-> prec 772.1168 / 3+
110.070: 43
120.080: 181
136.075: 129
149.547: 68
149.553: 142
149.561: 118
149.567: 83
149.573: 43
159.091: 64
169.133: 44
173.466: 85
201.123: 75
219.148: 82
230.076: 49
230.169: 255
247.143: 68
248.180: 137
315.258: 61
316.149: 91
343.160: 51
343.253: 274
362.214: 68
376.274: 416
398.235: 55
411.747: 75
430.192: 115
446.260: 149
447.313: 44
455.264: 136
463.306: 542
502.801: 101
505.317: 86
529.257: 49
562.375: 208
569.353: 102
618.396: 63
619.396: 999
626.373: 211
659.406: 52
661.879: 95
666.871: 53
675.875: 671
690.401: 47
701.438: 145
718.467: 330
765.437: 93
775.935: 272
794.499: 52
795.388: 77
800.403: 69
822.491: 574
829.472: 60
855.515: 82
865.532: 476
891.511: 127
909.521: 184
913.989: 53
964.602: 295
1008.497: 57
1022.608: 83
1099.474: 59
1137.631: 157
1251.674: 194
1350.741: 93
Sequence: (tmt)-IPEGPVSLDNVVFVGVSK(tmt) (confidence 99%)
PTMs: a TMT 6/10/11-plex tag on the N-terminus and a TMT 6/10/11-plex tag on K18
Elemental formula: C101[13C]8H178N22[15N]2O30
Matched intensity: 65%
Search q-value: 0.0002
From protein: Amidohydrolase-related domain-containing protein (CTHT_0019320, G0S318)
Position in protein: 581-598
Protein's organism: Chaetomium thermophilum
Neutral mass: 2313.329 Da
Fragment ions:
110.070: 43 <?>
120.080: 181 <immonium F>
136.075: 129 <?>
149.547: 68 <?>
149.553: 142 <?>
149.561: 118 <?>
149.567: 83 <?>
149.573: 43 <?>
159.091: 64 <?>
169.133: 44 <?>
173.466: 85 <?>
201.123: 75 <SL internal>
219.148: 82 <VF-CO internal>
230.076: 49 <DN internal>
230.169: 255 <whole tag>
247.143: 68 <VF internal>
248.180: 137 <?>
315.258: 61 <a1+>
316.149: 91 <SLD internal>
343.160: 51 <LDN internal>
343.253: 274 <b1+>
362.214: 68 <?>
376.274: 416 <y1+>
398.235: 55 <?>
411.747: 75 <?>
430.192: 115 <SLDN internal>
446.260: 149 <?>
447.313: 44 <?>
455.264: 136 <?>
463.306: 542 <y2+>
502.801: 101 <?>
505.317: 86 <?>
529.257: 49 <?>
562.375: 208 <y3+>
569.353: 102 <b3+>
618.396: 63 <?>
619.396: 999 <y4+>
626.373: 211 <b4+>
659.406: 52 <?>
661.879: 95 <?>
666.871: 53 <?>
675.875: 671 <?>
690.401: 47 <?>
701.438: 145 <y5-NH3+>
718.467: 330 <y5+>
765.437: 93 <?>
775.935: 272 <?>
794.499: 52 <a6+>
795.388: 77 <?>
800.403: 69 <?>
822.491: 574 <b6+>
829.472: 60 <?>
855.515: 82 <?>
865.532: 476 <y6+>
891.511: 127 <b7-H2O+>
909.521: 184 <b7+>
913.989: 53 <?>
964.602: 295 <y7+>
1008.497: 57 <?>
1022.608: 83 <b8+>
1099.474: 59 <?>
1137.631: 157 <b9+>
1251.674: 194 <b10+>
1350.741: 93 <b11+>

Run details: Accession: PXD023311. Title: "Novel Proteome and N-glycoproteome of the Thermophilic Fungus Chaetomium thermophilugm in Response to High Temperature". Species: Thermochaetoides thermophila. Conditions of this sample: strain: CGMCC 3.17990; material: mycelium; medium: CCM medium; time: 3 days growth; temperature: 30, 50 and 55 °C mixed in one TMT set; fraction: 14. The enzyme used for digestion was trypsin. Instrument: Q Exactive Plus (fragmentation by HCD).